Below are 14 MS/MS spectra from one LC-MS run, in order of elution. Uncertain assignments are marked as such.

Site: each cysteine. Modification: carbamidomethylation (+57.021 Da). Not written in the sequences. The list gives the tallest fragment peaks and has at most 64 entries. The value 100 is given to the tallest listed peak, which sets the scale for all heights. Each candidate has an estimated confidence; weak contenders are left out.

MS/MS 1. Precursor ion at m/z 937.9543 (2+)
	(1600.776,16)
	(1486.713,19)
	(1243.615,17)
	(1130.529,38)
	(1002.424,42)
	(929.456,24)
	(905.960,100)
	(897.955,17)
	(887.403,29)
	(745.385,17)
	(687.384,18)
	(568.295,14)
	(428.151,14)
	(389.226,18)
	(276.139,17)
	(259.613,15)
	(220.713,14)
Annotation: 887.403 y8, 1002.424 y9, 1130.529 y10, 1243.615 y11, 1486.713 y13, 276.139 b2, 389.226 b3, 745.385 b6, 905.960 prec-CH4SO++, 929.456 prec-NH3++
Peptide matches:
  M[Oxidation]KLNEIKDNEGSTHSR	good, 90%
Share of listed intensity explained: 75% | Residues the ladder does not order: M1-K2, N4-E5, N9-R16

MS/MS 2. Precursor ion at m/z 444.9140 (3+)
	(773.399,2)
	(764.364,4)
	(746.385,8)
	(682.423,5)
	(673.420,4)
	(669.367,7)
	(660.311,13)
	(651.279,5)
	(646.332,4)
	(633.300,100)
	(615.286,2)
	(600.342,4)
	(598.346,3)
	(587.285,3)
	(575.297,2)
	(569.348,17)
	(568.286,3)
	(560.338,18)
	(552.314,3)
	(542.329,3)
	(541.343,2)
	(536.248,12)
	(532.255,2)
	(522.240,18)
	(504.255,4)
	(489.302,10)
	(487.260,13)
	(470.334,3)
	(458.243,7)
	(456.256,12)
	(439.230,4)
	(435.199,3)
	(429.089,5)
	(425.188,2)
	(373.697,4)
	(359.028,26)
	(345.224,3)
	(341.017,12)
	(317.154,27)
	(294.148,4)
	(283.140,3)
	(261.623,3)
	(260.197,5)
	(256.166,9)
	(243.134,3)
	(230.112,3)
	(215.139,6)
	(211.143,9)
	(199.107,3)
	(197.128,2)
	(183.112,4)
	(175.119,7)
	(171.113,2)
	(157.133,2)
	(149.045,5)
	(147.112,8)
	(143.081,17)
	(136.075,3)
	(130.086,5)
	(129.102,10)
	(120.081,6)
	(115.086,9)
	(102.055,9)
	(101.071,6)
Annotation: 147.112 y1, 260.197 y2, 489.302 y4, 560.338 y5, 673.420 y6, 532.255 b4, 660.311 b5, 773.399 b6, 129.102 y1-H2O, 130.086 y1-NH3, 542.329 y5-H2O, 197.128 b2-CH4SO, 504.255 a4, 101.071 immonium Q
Peptide matches:
  M[Oxidation]LRDQLATQLK	good, 90%
Share of listed intensity explained: 17% | Residues the ladder does not order: M1-D4, T8-Q9
Likely interfering peptide: KAGAQLLEPMM[Oxidation]K/3 at m/z 444.90, with 294.148 y2, 425.188 y3, 456.256 b5, 522.240 y4, 651.279 y5, 682.423 b7, 764.364 y6

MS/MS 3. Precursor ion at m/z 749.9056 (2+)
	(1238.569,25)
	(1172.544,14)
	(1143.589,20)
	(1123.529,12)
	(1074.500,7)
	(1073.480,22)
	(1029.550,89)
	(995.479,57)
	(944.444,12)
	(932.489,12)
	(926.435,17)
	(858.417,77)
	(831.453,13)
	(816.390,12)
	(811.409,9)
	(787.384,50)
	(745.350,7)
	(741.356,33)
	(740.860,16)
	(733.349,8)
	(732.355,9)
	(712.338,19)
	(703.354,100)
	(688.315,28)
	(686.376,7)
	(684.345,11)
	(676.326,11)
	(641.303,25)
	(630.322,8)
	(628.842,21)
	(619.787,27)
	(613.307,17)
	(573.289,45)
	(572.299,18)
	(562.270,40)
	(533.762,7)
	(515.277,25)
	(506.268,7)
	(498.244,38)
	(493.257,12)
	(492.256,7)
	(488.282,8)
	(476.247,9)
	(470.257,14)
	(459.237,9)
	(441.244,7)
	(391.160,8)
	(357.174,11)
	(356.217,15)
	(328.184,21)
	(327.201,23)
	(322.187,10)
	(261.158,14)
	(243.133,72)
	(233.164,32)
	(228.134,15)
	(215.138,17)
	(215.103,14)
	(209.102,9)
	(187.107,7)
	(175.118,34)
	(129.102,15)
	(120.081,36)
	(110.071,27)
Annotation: 175.118 y1, 703.354 y6, 831.453 y7, 932.489 y8, 1029.550 y9, 515.277 y9++, 1143.589 y10, 572.299 y10++, 628.842 y11++, 243.133 b2, 356.217 b3, 470.257 b4, 506.268 y9-H2O++, 215.138 a2, 327.201 int PTK, 357.174 int EIN, 441.244 int NPTK
Peptide matches:
  LEINPTKPMATQR	firm, 99%
Share of listed intensity explained: 35% | Residues the ladder does not order: L1-E2, P8-Q12
Likely interfering peptide: FLDGAHAVDNHFR/2 at m/z 749.86, with 261.158 b2, 322.187 y2, 573.289 y4, 641.303 b6, 688.315 y5, 712.338 b7, 787.384 y6, 811.409 b8, 858.417 y7, 926.435 b9, 995.479 y8, 1123.529 y10, 1238.569 y11

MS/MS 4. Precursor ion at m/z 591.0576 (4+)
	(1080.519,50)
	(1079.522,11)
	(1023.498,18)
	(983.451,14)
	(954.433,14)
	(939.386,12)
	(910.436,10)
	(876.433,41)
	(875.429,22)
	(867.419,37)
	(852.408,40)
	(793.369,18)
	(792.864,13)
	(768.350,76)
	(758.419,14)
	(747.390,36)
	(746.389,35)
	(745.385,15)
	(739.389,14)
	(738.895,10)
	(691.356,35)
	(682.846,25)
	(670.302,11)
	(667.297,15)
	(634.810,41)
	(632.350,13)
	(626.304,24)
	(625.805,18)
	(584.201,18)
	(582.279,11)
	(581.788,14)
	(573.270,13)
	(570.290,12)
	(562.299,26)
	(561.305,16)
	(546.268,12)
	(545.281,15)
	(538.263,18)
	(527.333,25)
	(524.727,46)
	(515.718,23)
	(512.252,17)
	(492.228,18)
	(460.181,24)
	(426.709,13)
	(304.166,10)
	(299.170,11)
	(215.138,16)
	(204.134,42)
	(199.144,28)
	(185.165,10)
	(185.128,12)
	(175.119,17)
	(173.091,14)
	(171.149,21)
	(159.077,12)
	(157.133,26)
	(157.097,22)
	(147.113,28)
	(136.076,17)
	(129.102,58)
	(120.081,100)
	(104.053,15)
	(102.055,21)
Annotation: 147.113 y1, 538.263 y5, 667.297 y6, 768.350 y7, 867.419 y8, 570.290 b10++, 634.810 b11++, 691.356 b12++, 129.102 y1-H2O, 120.081 b2-H2O++, 625.805 b11-H2O++, 626.304 b11-NH3++, 682.846 b12-NH3++, 738.895 b13-H2O++, 739.389 b13-NH3++, 102.055 immonium E, 136.076 immonium Y
Peptide matches:
  QKIERDPSNAEILVTENGGYK	good, 90%
Share of listed intensity explained: 37% | Residues the ladder does not order: Q1-A10, N17-Y20

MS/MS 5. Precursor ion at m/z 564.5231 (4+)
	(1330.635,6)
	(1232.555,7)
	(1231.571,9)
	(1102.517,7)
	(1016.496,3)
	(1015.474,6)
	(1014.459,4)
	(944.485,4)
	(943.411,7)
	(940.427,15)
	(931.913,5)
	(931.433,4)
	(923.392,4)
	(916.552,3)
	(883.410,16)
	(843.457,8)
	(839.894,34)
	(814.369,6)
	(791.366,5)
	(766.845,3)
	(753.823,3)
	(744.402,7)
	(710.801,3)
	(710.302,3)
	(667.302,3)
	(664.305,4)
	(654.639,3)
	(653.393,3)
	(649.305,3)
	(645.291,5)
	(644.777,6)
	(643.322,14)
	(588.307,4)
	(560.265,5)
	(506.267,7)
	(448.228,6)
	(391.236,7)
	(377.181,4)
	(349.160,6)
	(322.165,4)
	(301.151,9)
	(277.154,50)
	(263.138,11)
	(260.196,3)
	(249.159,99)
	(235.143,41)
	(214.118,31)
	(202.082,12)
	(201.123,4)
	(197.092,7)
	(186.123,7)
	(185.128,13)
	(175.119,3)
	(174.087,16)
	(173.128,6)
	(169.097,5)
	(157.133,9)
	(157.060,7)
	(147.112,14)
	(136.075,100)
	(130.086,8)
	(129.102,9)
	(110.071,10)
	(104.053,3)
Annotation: 147.112 y1, 260.196 y2, 391.236 y3, 506.267 y4, 643.322 y5, 322.165 y5++, 1015.474 y9, 1102.517 y10, 1231.571 y11, 1330.635 y12, 791.366 y15++, 839.894 y16++, 560.265 y16+++, 883.410 y17++, 940.427 y18++, 277.154 b2, 649.305 b13++, 129.102 y1-H2O, 130.086 y1-NH3, 931.433 y18-H2O++, 931.913 y18-NH3++, 249.159 a2, 173.128 int SI-CO, 174.087 int NS-CO, 186.123 int VN-CO, 201.123 int SI, 202.082 int NS, 214.118 int VN, 235.143 int YV-CO, 263.138 int YV, 301.151 int VNS, 349.160 int PGGH, 377.181 int YVN, 448.228 int PGGHV, 104.053 immonium M, 110.071 immonium H, 136.075 immonium Y
Peptide matches:
  IYVNSPGGHVESGDSIHDMIK	firm, 99%
Share of listed intensity explained: 81% | Residues the ladder does not order: I1-Y2, G7-H9, D14-I16

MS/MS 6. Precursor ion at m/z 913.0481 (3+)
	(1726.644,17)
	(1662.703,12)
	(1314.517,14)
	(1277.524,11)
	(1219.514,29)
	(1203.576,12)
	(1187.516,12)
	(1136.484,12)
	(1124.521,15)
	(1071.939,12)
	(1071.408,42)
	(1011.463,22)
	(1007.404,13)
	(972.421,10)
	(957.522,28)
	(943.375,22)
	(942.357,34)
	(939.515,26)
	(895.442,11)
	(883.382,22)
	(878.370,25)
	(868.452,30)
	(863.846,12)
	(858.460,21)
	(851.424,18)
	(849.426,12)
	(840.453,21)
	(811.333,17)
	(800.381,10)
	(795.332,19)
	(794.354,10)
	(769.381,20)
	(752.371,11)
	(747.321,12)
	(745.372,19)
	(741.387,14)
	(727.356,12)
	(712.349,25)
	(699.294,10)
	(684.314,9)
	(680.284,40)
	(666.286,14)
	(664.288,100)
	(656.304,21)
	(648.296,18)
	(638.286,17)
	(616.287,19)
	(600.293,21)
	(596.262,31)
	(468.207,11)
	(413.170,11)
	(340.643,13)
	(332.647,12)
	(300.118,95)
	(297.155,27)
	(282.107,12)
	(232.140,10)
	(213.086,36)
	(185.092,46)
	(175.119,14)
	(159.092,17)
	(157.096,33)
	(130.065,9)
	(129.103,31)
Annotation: 175.119 y1, 232.140 y2, 664.288 y6, 332.647 y6++, 795.332 y7, 942.357 y8, 1071.408 y9, 1314.517 y11, 1726.644 y15, 863.846 y15++, 1219.514 y22++, 185.092 b2, 300.118 b3, 468.207 b5, 596.262 b6, 883.382 b9, 1011.463 b10, 600.293 y6-CH4SO, 878.370 y8-CH4SO, 1007.404 y9-CH4SO, 1187.516 y22-CH4SO++, 282.107 b3-H2O, 157.096 a2, 213.086 int PD, 297.155 int PAQ, 159.092 immonium W
Peptide matches:
  SPDPAQSEAKPEADGWEM[Oxidation]MPGM[Oxidation]MGR	speculative, 35%
  SPDPAQSEAKPEADGWEM[Oxidation]MPGMM[Oxidation]GR	speculative, 25%
  SPDPAQSEAKPEADGWEMM[Oxidation]PGM[Oxidation]MGR	speculative, 15%
  SPDPAQSEAKPEADGWEMM[Oxidation]PGMM[Oxidation]GR	speculative, 10%

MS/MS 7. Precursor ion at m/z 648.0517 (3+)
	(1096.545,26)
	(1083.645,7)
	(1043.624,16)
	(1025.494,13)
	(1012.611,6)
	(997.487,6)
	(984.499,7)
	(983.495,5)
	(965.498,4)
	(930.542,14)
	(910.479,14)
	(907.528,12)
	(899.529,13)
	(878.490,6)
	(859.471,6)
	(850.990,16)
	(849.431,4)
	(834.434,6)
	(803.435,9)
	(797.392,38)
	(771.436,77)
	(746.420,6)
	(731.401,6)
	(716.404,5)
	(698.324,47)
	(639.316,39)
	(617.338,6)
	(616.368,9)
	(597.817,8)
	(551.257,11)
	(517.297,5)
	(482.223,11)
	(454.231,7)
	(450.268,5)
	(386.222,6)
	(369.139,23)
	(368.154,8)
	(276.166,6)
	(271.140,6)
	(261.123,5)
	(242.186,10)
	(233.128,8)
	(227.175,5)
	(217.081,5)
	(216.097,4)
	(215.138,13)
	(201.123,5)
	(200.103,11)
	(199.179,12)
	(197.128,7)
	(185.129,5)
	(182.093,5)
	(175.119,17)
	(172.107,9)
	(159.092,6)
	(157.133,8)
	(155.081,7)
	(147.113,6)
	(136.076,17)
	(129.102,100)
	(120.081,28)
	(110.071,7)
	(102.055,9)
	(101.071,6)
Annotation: 175.119 y1, 771.436 y7, 386.222 y7++, 899.529 y8, 450.268 y8++, 1012.611 y9, 1083.645 y10, 850.990 y17++, 907.528 y18++, 242.186 b2, 746.420 b8, 930.542 b10, 1043.624 b11, 102.055 immonium E, 120.081 immonium F
Peptide matches:
  KLGAASAFLALKPSEVALR	good, 90%
Share of listed intensity explained: 29% | Residues the ladder does not order: G3-F8, P13-L18
Likely interfering peptide: QAADLVFFNDR/2 at m/z 648.32, with 200.103 b2, 271.140 b3, 551.257 y4, 698.324 y5, 797.392 y6, 910.479 y7, 1096.545 y9

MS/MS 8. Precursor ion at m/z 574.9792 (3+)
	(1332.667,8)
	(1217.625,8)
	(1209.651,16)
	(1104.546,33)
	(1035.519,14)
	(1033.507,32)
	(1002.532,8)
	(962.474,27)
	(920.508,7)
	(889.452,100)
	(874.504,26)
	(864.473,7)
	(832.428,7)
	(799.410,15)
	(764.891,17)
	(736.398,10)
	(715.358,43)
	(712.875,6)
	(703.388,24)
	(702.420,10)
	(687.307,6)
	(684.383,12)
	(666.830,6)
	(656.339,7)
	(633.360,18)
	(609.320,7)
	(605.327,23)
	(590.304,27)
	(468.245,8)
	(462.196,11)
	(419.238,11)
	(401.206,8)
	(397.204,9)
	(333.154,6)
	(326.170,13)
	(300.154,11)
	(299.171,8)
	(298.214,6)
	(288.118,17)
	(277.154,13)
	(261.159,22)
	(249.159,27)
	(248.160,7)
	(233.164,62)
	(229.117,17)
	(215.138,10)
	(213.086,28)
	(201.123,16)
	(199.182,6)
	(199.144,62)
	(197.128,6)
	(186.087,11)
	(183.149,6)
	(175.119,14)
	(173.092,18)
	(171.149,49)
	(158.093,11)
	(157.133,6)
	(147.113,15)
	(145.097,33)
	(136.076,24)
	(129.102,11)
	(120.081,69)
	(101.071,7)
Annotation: 147.113 y1, 248.160 y2, 702.420 y6, 1209.651 y10, 605.327 y10++, 173.092 b2, 288.118 b3, 401.206 b4, 129.102 y1-H2O, 145.097 a2
Peptide matches:
  TADLIPLCHPLMLTK	good, 90%
Share of listed intensity explained: 13% | Residues the ladder does not order: T1-A2, P6-H9, P10-L13

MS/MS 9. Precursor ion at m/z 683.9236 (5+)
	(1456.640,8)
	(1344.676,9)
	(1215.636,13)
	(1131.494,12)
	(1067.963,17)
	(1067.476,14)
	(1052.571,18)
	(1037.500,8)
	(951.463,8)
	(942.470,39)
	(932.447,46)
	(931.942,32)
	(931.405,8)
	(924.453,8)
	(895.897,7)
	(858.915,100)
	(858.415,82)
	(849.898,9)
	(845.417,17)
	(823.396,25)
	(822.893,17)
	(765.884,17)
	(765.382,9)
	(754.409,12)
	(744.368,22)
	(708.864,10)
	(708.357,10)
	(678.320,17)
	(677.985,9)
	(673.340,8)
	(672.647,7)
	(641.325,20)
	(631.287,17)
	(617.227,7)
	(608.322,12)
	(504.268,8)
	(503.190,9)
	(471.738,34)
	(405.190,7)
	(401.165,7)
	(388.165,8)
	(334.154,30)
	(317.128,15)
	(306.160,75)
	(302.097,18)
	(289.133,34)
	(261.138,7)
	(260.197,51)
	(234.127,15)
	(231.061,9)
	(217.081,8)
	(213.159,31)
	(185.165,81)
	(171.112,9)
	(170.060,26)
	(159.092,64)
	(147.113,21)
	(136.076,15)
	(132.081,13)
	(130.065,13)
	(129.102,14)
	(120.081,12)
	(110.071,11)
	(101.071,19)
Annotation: 147.113 y1, 631.287 y5, 744.368 y6, 845.417 y7, 942.470 y8, 471.738 y8++, 213.159 b2, 129.102 y1-H2O, 924.453 y8-H2O, 185.165 a2, 302.097 int DDA, 401.165 int DDAV, 101.071 immonium Q, 110.071 immonium H, 120.081 immonium F, 136.076 immonium Y
Peptide matches:
  VLDDAVGIDHGFMTTIHSYTGDQPTLDTMHK	tentative, 60%
Likely interfering peptide: WFADNAEYGQLLHEDLK/3 at m/z 683.66, with 260.197 y2, 334.154 b2, 405.190 b3, 504.268 y4, 641.325 y5, 754.409 y6, 1052.571 y9, 1215.636 y10, 1344.676 y11

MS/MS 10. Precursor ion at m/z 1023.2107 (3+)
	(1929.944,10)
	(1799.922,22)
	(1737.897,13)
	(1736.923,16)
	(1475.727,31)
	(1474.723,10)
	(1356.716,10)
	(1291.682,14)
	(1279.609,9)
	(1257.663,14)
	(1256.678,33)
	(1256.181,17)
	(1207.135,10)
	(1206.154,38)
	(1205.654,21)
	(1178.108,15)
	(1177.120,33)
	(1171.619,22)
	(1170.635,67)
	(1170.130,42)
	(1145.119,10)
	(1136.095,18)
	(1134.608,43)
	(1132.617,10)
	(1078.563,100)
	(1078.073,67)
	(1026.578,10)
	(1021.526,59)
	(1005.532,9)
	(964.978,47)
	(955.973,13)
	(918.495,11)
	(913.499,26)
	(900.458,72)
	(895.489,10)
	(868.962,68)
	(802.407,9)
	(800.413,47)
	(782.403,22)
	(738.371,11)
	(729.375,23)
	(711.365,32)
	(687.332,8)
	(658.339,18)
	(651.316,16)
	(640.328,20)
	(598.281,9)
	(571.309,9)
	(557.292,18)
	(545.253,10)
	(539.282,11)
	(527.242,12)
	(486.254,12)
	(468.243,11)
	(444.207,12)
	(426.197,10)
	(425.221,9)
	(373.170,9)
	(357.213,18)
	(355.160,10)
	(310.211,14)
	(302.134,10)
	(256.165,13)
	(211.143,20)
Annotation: 425.221 y3, 651.316 y5, 1475.727 y14, 738.371 y14++, 802.407 y15++, 1799.922 y17, 900.458 y17++, 964.978 y18++, 1021.526 y19++, 1078.073 y20++, 1134.608 y21++, 1170.130 y22++, 1205.654 y23++, 1256.181 y24++, 1291.682 y25++, 256.165 b3, 357.213 b4, 486.254 b5, 557.292 b6, 658.339 b7, 729.375 b8, 800.413 b9, 913.499 b10, 1026.578 b11, 1257.663 b26++, 955.973 y18-H2O++, 468.243 b5-H2O, 539.282 b6-H2O, 640.328 b7-H2O, 711.365 b8-H2O, 782.403 b9-H2O, 895.489 b10-H2O, 302.134 int TEA, 373.170 int EATA, 1170.635 y22++ M+1, 1206.154 y23++ M+1, 1256.678 y24++ M+1
Peptide matches:
  AAITEATAAILIEPVQGEGGVRPATPEFMK	firm, 99%
Share of listed intensity explained: 66% | Residues the ladder does not order: A1-I3, P14-V15, G17-T25, F28-K30

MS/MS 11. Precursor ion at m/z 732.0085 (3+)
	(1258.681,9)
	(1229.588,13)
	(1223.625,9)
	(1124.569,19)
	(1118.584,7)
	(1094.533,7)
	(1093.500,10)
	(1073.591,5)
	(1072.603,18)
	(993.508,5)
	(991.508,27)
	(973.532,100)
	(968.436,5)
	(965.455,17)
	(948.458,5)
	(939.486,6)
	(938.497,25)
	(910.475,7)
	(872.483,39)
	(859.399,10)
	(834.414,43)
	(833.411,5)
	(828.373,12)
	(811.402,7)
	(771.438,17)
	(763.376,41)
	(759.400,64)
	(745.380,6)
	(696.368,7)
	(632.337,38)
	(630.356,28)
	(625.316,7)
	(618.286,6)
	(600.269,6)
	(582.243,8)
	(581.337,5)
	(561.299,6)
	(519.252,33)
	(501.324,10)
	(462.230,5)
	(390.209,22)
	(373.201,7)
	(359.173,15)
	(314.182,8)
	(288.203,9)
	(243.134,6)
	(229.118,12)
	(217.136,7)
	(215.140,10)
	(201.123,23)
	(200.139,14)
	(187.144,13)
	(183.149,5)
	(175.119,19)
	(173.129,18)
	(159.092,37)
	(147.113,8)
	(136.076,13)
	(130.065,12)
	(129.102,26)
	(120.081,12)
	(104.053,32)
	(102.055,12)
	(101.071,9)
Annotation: 175.119 y1, 390.209 y4, 519.252 y5, 632.337 y6, 763.376 y7, 834.414 y8, 965.455 y9, 859.399 b8, 1229.588 b12, 102.055 immonium E, 104.053 immonium M
Peptide matches:
  MKDLNAADIEGAMAMIEGSAR	good, 90%
Share of listed intensity explained: 27% | Residues the ladder does not order: M1-D8, I9-A12, G18-A20
Likely interfering peptide: AKNPGIDLEWVTLEENVLR/3 at m/z 732.73, with 200.139 b2, 288.203 y2, 314.182 b3, 581.337 b6, 630.356 y5, 696.368 b7, 759.400 y6, 872.483 y7, 938.497 b9, 973.532 y8, 1072.603 y9, 1124.569 b10, 1258.681 y10

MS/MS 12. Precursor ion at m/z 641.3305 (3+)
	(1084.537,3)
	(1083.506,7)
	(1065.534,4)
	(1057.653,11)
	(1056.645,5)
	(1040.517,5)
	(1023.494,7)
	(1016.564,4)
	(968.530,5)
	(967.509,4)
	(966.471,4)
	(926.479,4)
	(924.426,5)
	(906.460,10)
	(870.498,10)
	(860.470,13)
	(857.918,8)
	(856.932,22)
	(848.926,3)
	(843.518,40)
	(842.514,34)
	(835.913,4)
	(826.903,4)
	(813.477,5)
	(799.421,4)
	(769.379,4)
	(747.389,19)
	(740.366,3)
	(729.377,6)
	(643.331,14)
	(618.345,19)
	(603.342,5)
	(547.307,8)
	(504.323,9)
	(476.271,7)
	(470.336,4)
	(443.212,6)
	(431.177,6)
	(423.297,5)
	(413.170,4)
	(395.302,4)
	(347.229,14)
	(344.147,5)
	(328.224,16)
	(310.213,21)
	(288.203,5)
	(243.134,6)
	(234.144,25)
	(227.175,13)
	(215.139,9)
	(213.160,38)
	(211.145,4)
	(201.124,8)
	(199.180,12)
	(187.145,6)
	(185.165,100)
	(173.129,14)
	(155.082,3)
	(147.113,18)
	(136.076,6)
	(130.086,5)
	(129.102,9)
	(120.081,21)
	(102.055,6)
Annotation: 147.113 y1, 187.145 y3++, 470.336 y4, 813.477 y7, 870.498 y8, 740.366 y13++, 243.134 b2, 129.102 y1-H2O, 130.086 y1-NH3, 102.055 a1, 215.139 a2, 328.224 a3, 120.081 immonium F, 136.076 immonium Y
Peptide matches:
  ELLSSYDFPGDDIPIIK	good, 90%
Share of listed intensity explained: 18% | Residues the ladder does not order: E1-L2, L3-S4, S5-P9, D11-I13

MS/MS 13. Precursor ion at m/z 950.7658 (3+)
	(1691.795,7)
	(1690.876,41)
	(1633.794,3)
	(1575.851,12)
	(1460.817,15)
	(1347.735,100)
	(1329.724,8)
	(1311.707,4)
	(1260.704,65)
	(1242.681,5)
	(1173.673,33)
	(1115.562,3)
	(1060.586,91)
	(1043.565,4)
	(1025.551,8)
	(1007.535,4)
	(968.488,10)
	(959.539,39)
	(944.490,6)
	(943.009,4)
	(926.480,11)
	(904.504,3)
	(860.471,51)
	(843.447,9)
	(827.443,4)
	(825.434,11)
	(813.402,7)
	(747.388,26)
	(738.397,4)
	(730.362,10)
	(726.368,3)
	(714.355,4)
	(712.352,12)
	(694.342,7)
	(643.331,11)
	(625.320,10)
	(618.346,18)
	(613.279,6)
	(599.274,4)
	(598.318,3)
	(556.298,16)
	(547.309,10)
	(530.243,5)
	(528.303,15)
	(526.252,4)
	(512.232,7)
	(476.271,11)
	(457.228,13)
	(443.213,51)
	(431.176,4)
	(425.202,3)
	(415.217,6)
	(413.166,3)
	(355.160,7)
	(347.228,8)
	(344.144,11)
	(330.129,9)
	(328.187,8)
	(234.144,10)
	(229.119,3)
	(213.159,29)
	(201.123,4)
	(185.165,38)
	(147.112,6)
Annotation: 147.112 y1, 968.488 y8, 1115.562 y9
Peptide matches:
  CNSSNPEQLSTPEQYFPMVSM[Oxidation]LFK	tentative, 40%
  CNSSNPEQLSTPEQYFPM[Oxidation]VSMLFK	speculative, 15%

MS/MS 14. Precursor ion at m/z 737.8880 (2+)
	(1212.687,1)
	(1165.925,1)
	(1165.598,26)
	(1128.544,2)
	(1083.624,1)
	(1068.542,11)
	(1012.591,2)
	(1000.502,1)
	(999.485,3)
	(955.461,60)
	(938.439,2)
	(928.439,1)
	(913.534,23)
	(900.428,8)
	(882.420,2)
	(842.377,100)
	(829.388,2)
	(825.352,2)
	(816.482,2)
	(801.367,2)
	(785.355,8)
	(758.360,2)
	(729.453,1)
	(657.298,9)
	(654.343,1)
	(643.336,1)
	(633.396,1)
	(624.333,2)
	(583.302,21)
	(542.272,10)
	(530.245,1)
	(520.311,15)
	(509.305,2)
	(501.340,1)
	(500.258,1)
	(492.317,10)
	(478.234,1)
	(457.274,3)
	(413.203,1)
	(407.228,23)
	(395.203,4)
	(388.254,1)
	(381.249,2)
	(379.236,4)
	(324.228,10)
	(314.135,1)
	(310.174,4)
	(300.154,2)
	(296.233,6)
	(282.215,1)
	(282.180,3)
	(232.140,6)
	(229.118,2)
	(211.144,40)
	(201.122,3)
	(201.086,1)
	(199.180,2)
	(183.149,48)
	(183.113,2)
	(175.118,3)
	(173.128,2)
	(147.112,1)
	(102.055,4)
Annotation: 175.118 y1, 232.140 y2, 395.203 y3, 542.272 y4, 657.298 y5, 785.355 y6, 842.377 y7, 955.461 y8, 478.234 y8++, 1068.542 y9, 1165.598 y10, 583.302 y10++, 310.174 b3, 407.228 b4, 520.311 b5, 633.396 b6, 825.352 y7-NH3, 938.439 y8-NH3, 183.113 a2, 282.180 a3, 379.236 a4, 492.317 a5, 183.149 int PL-CO, 211.144 int PL, 324.228 int PLI, 381.249 int PLIG, 509.305 int PLIGQ, 624.333 int PLIGQD
Peptide matches:
  [Gln->pyro-Glu]-QVVPLIGQDFYGR	firm, 99%
Share of listed intensity explained: 83% | Residues the ladder does not order: Q1-V3

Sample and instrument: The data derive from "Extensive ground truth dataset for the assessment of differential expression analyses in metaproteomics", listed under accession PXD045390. For digestion, trypsin was used. Instrument: Orbitrap Exploris 480, HCD.